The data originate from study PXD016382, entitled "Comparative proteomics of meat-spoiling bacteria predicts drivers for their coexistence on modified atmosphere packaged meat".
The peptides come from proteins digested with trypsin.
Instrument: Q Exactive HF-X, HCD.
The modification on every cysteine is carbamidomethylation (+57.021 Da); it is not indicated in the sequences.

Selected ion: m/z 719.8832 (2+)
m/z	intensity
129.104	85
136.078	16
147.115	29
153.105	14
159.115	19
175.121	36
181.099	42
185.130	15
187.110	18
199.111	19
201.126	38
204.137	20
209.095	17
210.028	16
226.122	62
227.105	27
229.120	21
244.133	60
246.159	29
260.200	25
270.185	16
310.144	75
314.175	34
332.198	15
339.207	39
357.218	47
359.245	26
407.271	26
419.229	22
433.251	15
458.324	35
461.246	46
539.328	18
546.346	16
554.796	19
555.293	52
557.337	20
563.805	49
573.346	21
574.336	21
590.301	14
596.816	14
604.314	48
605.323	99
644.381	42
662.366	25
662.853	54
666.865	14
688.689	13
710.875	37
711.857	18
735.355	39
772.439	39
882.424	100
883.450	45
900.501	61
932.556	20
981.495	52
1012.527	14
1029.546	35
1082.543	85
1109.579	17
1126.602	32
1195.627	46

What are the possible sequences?
DKLTVFMGQSGAGK
Estimated probability: 99%
Runners-up: -

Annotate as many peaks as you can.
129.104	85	y1-H2O
136.078	16	?
147.115	29	y1
153.105	14	?
159.115	19	?
175.121	36	?
181.099	42	?
185.130	15	?
187.110	18	y2-NH3
199.111	19	?
201.126	38	?
204.137	20	y2
209.095	17	?
210.028	16	?
226.122	62	b2-H2O
227.105	27	b2-NH3
229.120	21	?
244.133	60	b2
246.159	29	?
260.200	25	?
270.185	16	?
310.144	75	?
314.175	34	?
332.198	15	y4
339.207	39	b3-H2O
357.218	47	b3
359.245	26	?
407.271	26	?
419.229	22	y5
433.251	15	?
458.324	35	?
461.246	46	?
539.328	18	b5-H2O
546.346	16	?
554.796	19	?
555.293	52	?
557.337	20	b5
563.805	49	?
573.346	21	?
574.336	21	?
590.301	14	?
596.816	14	?
604.314	48	y7
605.323	99	?
644.381	42	?
662.366	25	y13++
662.853	54	?
666.865	14	?
688.689	13	?
710.875	37	precursor-H2O++
711.857	18	?
735.355	39	y8
772.439	39	?
882.424	100	y9
883.450	45	?
900.501	61	?
932.556	20	?
981.495	52	y10
1012.527	14	?
1029.546	35	?
1082.543	85	y11
1109.579	17	?
1126.602	32	?
1195.627	46	y12